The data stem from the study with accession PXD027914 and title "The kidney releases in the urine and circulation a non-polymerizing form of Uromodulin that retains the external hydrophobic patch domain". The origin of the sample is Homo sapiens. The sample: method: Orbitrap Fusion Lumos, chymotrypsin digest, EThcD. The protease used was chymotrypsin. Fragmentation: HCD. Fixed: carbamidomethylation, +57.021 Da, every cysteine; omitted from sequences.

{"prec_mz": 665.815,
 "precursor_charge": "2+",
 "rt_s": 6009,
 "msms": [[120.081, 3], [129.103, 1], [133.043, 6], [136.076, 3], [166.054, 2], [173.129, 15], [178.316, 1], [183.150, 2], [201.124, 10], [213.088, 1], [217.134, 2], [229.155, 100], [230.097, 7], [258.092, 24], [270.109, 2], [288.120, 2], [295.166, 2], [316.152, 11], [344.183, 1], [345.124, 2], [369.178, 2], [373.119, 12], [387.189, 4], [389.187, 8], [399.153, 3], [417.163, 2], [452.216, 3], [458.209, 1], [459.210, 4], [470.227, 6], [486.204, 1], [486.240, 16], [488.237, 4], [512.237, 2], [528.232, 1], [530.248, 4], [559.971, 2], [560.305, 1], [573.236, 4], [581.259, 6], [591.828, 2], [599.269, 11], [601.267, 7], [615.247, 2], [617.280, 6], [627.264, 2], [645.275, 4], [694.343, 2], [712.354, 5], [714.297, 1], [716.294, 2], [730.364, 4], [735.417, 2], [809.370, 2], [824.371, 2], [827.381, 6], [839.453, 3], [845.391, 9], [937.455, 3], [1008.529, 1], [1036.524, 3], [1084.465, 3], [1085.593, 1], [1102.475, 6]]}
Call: SLN[Deamidated]ATELDPCPL
Estimated confidence: 99%
Modifications: deamidation on N3
Molecular formula: C56H91N13O22S
Explained intensity: 79%
Backbone bonds with an ion: 9 of 11
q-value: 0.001
Protein: N-acetylmuramoyl-L-alanine amidase (PGLYRP2, Q96PD5)
Residues: 75-86
Protein's organism: Homo sapiens
Precursor neutral mass: 1329.615 Da
Peak annotations: 133.043 -> Imm-C(cam) | 173.129 -> a2 | 201.124 -> b2 | 213.088 -> int DP | 229.155 -> y2 | 230.097 -> int PC-CO | 258.092 -> int PC | 270.109 -> int N[Deamidated]AT-H2O | 288.120 -> int N[Deamidated]AT | 316.152 -> b3 | 344.183 -> int TEL | 369.178 -> b4-H2O | 373.119 -> int DPC | 387.189 -> b4 | 389.187 -> y3 | 417.163 -> int N[Deamidated]ATE | 459.210 -> int TELD | 470.227 -> b5-H2O | 486.204 -> int LDPC | 486.240 -> y4 | 488.237 -> b5 | 599.269 -> b6-H2O | 601.267 -> y5 | 617.280 -> b6 | 712.354 -> b7-H2O | 730.364 -> b7 | 827.381 -> b8-H2O | 845.391 -> b8 | 1084.465 -> b10-H2O | 1102.475 -> b10